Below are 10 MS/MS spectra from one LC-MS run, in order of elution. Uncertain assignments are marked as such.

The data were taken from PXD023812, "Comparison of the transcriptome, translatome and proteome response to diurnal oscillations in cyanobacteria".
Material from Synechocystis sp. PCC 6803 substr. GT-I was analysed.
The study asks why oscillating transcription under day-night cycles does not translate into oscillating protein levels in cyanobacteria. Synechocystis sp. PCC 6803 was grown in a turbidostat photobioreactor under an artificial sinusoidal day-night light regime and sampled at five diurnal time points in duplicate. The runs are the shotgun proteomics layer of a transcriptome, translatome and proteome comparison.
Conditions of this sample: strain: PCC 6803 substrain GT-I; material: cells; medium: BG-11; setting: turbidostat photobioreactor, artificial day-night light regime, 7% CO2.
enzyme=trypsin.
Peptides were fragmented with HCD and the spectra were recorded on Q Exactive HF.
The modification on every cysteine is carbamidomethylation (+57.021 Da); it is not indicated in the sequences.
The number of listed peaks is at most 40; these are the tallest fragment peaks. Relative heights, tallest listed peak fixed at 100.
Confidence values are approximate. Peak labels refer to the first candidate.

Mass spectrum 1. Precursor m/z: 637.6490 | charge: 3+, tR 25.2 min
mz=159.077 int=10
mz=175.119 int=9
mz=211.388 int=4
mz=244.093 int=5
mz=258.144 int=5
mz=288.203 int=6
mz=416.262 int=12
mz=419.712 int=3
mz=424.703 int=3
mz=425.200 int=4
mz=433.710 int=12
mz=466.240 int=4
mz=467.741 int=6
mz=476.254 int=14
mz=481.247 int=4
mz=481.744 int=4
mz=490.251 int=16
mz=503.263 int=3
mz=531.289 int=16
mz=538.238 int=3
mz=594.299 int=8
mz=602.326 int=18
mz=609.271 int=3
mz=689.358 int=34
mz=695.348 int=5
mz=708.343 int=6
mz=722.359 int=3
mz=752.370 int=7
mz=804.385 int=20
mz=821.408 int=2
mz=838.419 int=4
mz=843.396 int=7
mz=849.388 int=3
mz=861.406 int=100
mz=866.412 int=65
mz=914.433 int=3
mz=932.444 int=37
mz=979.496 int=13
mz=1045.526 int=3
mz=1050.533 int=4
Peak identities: 175.119 (y1 +R), 288.203 (y2 +L), 416.262 (y3 +Q), 531.289 (y4 +N[+0.9840]), 602.326 (y5 +A), 689.358 (y6 +S), 804.385 (y7 +D), 861.406 (y8 +G), 932.444 (y9 +A), 1045.526 (y10 +L), 159.077 (b2 +SA), 258.144 (b3 +V), 466.240 (b5 +AH), 594.299 (b6 +Q), 695.348 (b7 +T), 752.370 (b8 +G), 866.412 (b9 +N), 433.710 (b9^2+), 979.496 (b10 +L), 490.251 (b10^2+), 1050.533 (b11 +A), 843.396 (y8-H2O), 914.433 (y9-H2O), 849.388 (b9-NH3), 424.703 (b9-H2O^2+), 425.200 (b9-NH3^2+), 481.247 (b10-H2O^2+), 838.419 (a9), 244.093 (internal-N[+0.9840]Q), 481.744 (b10-H2O^2+ isotope)
Candidate peptides:
  SAVAHQTGNLAGDSAN[+0.9840]QLR (confidence 0.95)
Mods: deamidation on N16
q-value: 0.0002

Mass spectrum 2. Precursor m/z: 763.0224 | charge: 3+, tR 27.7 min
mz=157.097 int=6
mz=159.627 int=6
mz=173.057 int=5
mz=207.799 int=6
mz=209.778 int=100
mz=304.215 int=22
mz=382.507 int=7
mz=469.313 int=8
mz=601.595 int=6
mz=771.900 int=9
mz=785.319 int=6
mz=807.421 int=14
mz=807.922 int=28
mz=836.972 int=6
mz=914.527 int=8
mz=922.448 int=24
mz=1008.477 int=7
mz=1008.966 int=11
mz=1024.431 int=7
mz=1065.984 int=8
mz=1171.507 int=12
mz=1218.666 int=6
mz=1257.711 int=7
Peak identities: 469.313 (y4), 914.527 (y8), 771.900 (y14^2+), 807.421 (y15^2+ +A), 922.448 (y17^2+ +N[+0.9840]D), 1008.477 (y19^2+ +GD), 1065.984 (y20^2+ +D), 157.097 (b2 +GV)
Candidate peptides:
  GVDGDN[+0.9840]DADDGDLLSTEKPKPK (confidence 0.85)
Mods: deamidation on N6
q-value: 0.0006

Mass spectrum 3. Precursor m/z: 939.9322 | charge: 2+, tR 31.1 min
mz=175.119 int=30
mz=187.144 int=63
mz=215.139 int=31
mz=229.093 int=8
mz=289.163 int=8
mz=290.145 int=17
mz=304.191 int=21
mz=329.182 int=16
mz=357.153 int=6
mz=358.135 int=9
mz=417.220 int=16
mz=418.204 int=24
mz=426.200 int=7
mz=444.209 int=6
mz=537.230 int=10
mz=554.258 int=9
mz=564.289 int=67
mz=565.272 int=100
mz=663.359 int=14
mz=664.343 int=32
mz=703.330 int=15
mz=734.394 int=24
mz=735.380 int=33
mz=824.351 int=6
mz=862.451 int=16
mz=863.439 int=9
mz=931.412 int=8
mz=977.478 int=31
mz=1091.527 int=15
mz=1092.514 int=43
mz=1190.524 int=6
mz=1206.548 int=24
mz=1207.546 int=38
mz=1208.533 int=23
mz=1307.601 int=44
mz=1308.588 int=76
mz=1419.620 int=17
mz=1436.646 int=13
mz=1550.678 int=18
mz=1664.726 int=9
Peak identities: 175.119 (y1 +R), 289.163 (y2 +N), 417.220 (y3 +Q), 564.289 (y4 +F), 663.359 (y5 +V), 734.394 (y6 +A), 862.451 (y7 +Q), 977.478 (y8 +N[+0.9840]), 1092.514 (y9 +N[+0.9840]), 1207.546 (y10 +D), 1308.588 (y11 +T), 1436.646 (y12 +Q), 1550.678 (y13 +N), 1664.726 (y14 +N), 215.139 (b2 +TL), 329.182 (b3 +N), 1419.620 (y12-NH3), 824.351 (y14-NH3^2+), 426.200 (b4-NH3), 554.258 (b5-NH3), 187.144 (a2), 931.412 (prec-NH3^2+), 229.093 (internal-NN), 357.153 (internal-NNQ)
Candidate peptides:
  TLNNQTDN[+0.9840]N[+0.9840]QAVFQNR (confidence 0.50)
  TLNNQTDN[+0.9840]NQAVFQN[+0.9840]R (confidence 0.20)
  TLNNQTDN[+0.9840]NQ[+0.9840]AVFQNR (confidence 0.10)
  TLNNQTDN[+0.9840]NQAVFQ[+0.9840]NR (confidence 0.05)
The doubt is over which residue is modified.

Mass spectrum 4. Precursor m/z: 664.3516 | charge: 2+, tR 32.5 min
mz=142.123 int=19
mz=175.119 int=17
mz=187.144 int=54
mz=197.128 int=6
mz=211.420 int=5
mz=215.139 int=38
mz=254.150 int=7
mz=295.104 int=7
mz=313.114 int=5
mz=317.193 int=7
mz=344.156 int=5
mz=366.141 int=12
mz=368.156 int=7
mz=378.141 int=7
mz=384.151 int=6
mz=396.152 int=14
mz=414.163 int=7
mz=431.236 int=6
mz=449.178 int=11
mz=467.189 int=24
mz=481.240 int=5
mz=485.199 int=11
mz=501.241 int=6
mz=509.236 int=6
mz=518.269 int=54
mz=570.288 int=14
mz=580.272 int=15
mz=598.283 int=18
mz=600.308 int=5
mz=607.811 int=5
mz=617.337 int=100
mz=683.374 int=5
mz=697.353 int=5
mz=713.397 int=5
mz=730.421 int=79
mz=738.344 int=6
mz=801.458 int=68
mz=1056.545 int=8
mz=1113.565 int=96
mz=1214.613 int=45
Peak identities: 175.119 (y1 +R), 317.193 (y3 +AA), 431.236 (y4 +N), 518.269 (y5 +S), 617.337 (y6 +V), 730.421 (y7 +I), 801.458 (y8 +A), 1056.545 (y11 +N[-17.0265]AS), 1113.565 (y12 +G), 1214.613 (y13 +T), 607.811 (y13^2+), 215.139 (b2 +IT), 598.283 (b7), 501.241 (y5-NH3), 600.308 (y6-NH3), 713.397 (y7-NH3), 197.128 (b2-H2O), 254.150 (b3-H2O), 509.236 (b6-H2O), 580.272 (b7-H2O), 187.144 (a2), 570.288 (a7), 313.114 (internal-GN[-17.0265]AS), 344.156 (internal-SNAA)
Candidate peptides:
  ITGN[-17.0265]ASAIVSNAAR (confidence 0.70)

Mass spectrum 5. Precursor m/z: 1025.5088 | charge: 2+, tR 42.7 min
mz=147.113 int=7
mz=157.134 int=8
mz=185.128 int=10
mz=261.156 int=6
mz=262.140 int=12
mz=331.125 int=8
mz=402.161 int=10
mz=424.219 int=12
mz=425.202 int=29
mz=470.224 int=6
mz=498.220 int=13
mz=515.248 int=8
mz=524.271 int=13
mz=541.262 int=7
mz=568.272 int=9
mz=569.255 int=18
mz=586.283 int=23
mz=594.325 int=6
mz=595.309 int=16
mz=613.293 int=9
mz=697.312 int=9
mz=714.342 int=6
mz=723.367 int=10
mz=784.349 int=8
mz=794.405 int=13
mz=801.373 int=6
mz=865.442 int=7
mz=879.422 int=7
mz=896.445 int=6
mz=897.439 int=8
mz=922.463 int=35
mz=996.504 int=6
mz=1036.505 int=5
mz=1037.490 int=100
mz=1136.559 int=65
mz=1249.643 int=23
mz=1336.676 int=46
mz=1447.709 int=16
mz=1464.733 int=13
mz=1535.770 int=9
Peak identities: 147.113 (y1 +K), 262.140 (y2 +N[+0.9840]), 425.202 (y3 +Y), 524.271 (y4 +V), 595.309 (y5 +A), 723.367 (y6 +Q), 794.405 (y7 +A), 865.442 (y8 +A), 922.463 (y9 +G), 1037.490 (y10 +N[+0.9840]), 1136.559 (y11 +V), 1249.643 (y12 +L), 1336.676 (y13 +S), 1464.733 (y14 +Q), 1535.770 (y15 +A), 185.128 (b2 +AL), 515.248 (b5 +TDN), 586.283 (b6 +A), 714.342 (b7 +Q), 801.373 (b8 +S), 1447.709 (y14-NH3), 498.220 (b5-NH3), 568.272 (b6-H2O), 569.255 (b6-NH3), 697.312 (b7-NH3), 784.349 (b8-NH3), 896.445 (b9-H2O), 897.439 (b9-NH3), 996.504 (b10-NH3), 157.134 (a2), 331.125 (internal-TDN), 402.161 (internal-TDNA)
Candidate peptides:
  ALTDNAQSLVN[+0.9840]GAAQAVYN[+0.9840]K (confidence 0.99)
Mods: deamidation on N11 and deamidation on N19
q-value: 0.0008

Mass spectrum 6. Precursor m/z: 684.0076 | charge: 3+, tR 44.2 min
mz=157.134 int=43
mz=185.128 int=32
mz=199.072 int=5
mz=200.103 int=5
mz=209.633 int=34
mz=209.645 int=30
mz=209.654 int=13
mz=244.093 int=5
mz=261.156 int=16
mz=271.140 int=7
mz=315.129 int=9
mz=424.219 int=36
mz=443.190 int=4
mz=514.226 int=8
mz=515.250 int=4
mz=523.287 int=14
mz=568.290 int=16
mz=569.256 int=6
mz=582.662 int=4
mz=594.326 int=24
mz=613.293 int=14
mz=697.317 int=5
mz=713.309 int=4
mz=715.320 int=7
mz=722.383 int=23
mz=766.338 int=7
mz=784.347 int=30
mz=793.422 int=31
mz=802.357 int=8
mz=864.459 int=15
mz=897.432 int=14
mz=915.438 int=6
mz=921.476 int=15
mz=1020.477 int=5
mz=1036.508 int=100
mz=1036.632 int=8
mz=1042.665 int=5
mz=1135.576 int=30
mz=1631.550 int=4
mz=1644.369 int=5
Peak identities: 261.156 (y2 +NK), 424.219 (y3 +Y), 523.287 (y4 +V), 594.326 (y5 +A), 722.383 (y6 +Q), 793.422 (y7 +A), 864.459 (y8 +A), 921.476 (y9 +G), 1036.508 (y10 +N[+0.9840]), 1135.576 (y11 +V), 568.290 (y11^2+), 185.128 (b2 +AL), 515.250 (b5 +TDN), 715.320 (b7 +AQ[+0.9840]), 802.357 (b8 +S), 915.438 (b9 +L), 569.256 (b6-NH3), 697.317 (b7-H2O), 784.347 (b8-H2O), 897.432 (b9-H2O), 157.134 (a2), 200.103 (internal-AQ), 244.093 (internal-N[+0.9840]GA), 271.140 (internal-AAQ), 315.129 (internal-NAQ[+0.9840])
Candidate peptides:
  ALTDNAQ[+0.9840]SLVN[+0.9840]GAAQAVYNK (confidence 0.55)
  ALTDN[+0.9840]AQSLVN[+0.9840]GAAQAVYNK (confidence 0.40)
The doubt is over which residue is modified.

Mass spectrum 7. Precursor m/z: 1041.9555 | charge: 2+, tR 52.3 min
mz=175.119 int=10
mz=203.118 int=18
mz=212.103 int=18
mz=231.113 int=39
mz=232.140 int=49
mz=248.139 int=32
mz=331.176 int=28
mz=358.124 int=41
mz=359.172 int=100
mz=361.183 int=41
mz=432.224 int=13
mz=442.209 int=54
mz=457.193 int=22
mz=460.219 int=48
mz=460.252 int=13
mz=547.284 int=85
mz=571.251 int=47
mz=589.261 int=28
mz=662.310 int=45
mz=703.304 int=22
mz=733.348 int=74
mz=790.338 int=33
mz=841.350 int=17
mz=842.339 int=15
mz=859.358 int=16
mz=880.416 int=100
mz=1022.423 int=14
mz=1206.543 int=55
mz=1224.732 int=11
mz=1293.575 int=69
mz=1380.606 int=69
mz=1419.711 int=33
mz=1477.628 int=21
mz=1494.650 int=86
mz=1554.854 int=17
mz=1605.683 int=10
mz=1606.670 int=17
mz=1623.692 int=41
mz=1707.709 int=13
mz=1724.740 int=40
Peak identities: 175.119 (y1 +R), 232.140 (y2 +G), 361.183 (y3 +E), 460.252 (y4 +V), 547.284 (y5 +S), 662.310 (y6 +D), 733.348 (y7 +A), 880.416 (y8 +F), 1206.543 (y10 +YY), 1293.575 (y11 +S), 1380.606 (y12 +S), 1494.650 (y13 +N), 1724.740 (y15 +TE), 231.113 (b2 +[+26.0157]-FG), 359.172 (b3 +Q), 460.219 (b4 +T), 589.261 (b5 +E), 703.304 (b6 +N), 790.338 (b7 +S), 1477.628 (y13-NH3), 1605.683 (y14-H2O), 1606.670 (y14-NH3), 1707.709 (y15-NH3), 442.209 (b4-H2O), 571.251 (b5-H2O), 859.358 (b8-H2O), 1022.423 (b9-H2O), 203.118 (a2), 331.176 (a3), 432.224 (a4)
Candidate peptides:
  [+26.0157]-FGQTENSSYYFADSVEGR (confidence 0.85)
Mods: an acetaldehyde adduct on the N-terminus
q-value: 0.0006

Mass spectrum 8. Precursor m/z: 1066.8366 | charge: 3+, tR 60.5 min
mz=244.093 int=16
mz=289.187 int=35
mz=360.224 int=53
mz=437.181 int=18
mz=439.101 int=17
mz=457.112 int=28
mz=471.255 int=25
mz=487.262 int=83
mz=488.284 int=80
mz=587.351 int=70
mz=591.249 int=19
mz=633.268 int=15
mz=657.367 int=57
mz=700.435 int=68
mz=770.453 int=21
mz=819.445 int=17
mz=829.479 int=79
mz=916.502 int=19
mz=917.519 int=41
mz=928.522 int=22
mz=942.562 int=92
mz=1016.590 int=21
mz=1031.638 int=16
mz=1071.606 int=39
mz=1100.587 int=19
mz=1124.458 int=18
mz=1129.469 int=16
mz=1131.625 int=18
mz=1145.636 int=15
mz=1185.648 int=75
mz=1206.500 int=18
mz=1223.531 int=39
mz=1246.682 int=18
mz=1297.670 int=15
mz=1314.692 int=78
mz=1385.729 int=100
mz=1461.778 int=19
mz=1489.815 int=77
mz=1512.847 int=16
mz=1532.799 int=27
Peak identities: 289.187 (y3 +AAK), 360.224 (y4 +A), 488.284 (y5 +Q), 587.351 (y6 +V), 700.435 (y7 +L), 829.479 (y8 +E), 942.562 (y9 +L), 1071.606 (y10 +E), 1185.648 (y11 +N), 1314.692 (y12 +E), 1385.729 (y13 +A), 1532.799 (y14 +F), 1124.458 (b12), 1223.531 (b13 +V), 471.255 (y5-NH3), 1297.670 (y12-NH3), 1206.500 (b13-NH3), 244.093 (internal-EN)
Candidate peptides:
  VNYN[-17.0265]GFSGSASGVNTNNFAENELELVQAAAK (confidence 0.15)
  VN[-17.0265]YNGFSGSASGVNTNNFAENELELVQAAAK (confidence 0.15)
The doubt is over which residue is modified.

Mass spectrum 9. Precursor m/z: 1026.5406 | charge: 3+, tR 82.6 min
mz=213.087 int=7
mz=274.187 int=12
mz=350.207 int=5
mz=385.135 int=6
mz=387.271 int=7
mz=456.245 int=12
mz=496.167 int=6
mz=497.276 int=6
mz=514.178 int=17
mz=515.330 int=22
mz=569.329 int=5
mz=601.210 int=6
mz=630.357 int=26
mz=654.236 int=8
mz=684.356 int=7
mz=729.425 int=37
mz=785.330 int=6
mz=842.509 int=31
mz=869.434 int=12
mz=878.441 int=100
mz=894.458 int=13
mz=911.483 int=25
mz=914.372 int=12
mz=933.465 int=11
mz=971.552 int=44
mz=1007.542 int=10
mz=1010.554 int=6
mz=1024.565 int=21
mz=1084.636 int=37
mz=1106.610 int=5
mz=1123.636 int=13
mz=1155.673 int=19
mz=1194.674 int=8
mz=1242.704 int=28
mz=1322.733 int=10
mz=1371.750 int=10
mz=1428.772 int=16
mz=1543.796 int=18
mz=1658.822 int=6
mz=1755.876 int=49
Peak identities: 274.187 (y2 +VR), 387.271 (y3 +L), 515.330 (y4 +Q), 630.357 (y5 +D), 729.425 (y6 +V), 842.509 (y7 +I), 971.552 (y8 +E), 1084.636 (y9 +L), 1155.673 (y10 +A), 1242.704 (y11 +S), 1371.750 (y12 +E), 1428.772 (y13 +G), 1543.796 (y14 +N[+0.9840]), 1658.822 (y15 +D), 1755.876 (y16 +P), 878.441 (y16^2+), 456.245 (b5), 569.329 (b6 +I), 684.356 (b7 +D), 911.483 (b9 +NL), 1024.565 (b10 +L), 1123.636 (b11 +V), 1194.674 (b12 +A), 1322.733 (b13 +Q), 869.434 (y16-H2O^2+), 933.465 (y17-H2O^2+), 894.458 (b9-NH3), 1007.542 (b10-NH3), 1106.610 (b11-NH3), 213.087 (internal-PD), 385.135 (internal-PDN[+0.9840]G), 514.178 (internal-PDN[+0.9840]GE), 601.210 (internal-PDN[+0.9840]GES)
Candidate peptides:
  ALGVDIDNLLVAQPDN[+0.9840]GESALEIVDQLVR (confidence 0.90)
Mods: deamidation on N16

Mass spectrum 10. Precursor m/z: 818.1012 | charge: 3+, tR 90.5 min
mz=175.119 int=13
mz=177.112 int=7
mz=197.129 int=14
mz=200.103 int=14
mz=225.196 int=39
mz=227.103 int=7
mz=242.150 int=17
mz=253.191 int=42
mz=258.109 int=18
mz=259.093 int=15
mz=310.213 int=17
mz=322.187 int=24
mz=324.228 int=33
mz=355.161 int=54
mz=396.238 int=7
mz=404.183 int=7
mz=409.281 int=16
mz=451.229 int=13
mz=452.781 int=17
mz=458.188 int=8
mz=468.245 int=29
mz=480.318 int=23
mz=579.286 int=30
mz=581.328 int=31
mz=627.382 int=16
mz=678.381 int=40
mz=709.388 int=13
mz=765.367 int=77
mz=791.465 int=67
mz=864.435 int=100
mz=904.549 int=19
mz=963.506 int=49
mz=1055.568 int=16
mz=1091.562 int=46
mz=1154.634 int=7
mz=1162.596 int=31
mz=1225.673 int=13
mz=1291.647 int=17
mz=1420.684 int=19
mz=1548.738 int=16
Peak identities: 175.119 (y1 +R), 322.187 (y2 +F), 451.229 (y3 +E), 579.286 (y4 +Q), 765.367 (y5 +W), 864.435 (y6 +V), 963.506 (y7 +V), 1091.562 (y8 +Q), 1162.596 (y9 +A), 1291.647 (y10 +E), 1420.684 (y11 +E), 1548.738 (y12 +Q), 253.191 (b2 +[+26.0157]-LL), 324.228 (b3 +A), 678.381 (b6 +PEQ), 791.465 (b7 +I), 904.549 (b8 +L), 225.196 (a2), 200.103 (internal-AQ), 227.103 (internal-PE), 242.150 (internal-QI), 258.109 (internal-EQ), 259.093 (internal-EE), 355.161 (internal-PEQ), 458.188 (internal-QEEA), 468.245 (internal-PEQI), 581.328 (internal-PEQIL), 709.388 (internal-PEQILQ)
Candidate peptides:
  [+26.0157]-LLAPEQILQEEAQVVWQEFR (confidence 0.75)